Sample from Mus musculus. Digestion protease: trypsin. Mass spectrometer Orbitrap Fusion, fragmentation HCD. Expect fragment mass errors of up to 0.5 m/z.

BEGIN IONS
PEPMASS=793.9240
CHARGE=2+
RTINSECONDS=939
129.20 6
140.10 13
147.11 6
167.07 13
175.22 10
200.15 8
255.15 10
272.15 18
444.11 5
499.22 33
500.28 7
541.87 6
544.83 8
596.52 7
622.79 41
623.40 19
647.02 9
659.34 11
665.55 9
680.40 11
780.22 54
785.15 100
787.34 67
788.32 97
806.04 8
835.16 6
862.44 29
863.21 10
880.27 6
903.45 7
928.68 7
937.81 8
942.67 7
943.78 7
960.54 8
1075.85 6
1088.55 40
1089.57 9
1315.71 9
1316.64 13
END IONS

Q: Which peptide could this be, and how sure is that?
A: NLDRPHEPEKVPR
Confidence: 0.99

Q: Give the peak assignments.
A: 175.22 [y1] | 272.15 [y2] | 1088.55 [y9] | 622.79 [y10^2] | 680.40 [y11^2] | 499.22 [b4] | 862.44 [b7] | 1315.71 [b11] | 255.15 [y2-NH3] | 200.15 [a2] | 785.15 [precursor-H2O^2] | 500.28 [b4 M+1] | 1089.57 [y9 M+1]

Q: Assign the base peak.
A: The signal at m/z 785.15 is annotated precursor-H2O^2: the whole peptide after loss of water.

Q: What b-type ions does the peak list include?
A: b4, b7 and b11.

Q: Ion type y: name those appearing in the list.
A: y1, y2, y9, y10 and y11.

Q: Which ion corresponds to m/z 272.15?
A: The m/z 272.15 peak is y2, meaning the last 2 residues (PR), charge 1+.